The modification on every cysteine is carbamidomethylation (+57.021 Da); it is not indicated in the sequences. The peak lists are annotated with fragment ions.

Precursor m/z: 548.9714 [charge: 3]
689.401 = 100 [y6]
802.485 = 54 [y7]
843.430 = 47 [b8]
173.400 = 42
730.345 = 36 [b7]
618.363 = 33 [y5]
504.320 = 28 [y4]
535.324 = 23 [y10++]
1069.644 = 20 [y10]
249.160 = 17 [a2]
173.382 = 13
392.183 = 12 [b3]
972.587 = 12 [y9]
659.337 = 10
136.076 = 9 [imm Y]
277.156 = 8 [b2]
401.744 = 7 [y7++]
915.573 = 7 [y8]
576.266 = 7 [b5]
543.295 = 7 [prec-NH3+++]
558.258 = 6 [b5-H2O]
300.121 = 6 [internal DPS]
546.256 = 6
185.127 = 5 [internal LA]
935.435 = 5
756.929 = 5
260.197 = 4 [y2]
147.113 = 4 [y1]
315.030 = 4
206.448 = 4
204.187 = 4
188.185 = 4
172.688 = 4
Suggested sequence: LYDPSPGLLANPFLK
Probability correct: 99%
Competing matches: -
Intensity explained: 82%
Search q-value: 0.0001
Taxon: Ferrimicrobium acidiphilum
Precursor neutral mass: 1643.892 Da
Order not shown by the fragments: L1-Y2, P4-S5, P12-F13

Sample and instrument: Sample source (organism): Ferrimicrobium acidiphilum DSM 19497. The sample: run type: fraction series; strain: DSM 19497; material: cells; fraction: basic reverse phase fraction 04. Digestion: trypsin. Fragmentation was carried out by HCD, with Orbitrap Fusion as the instrument.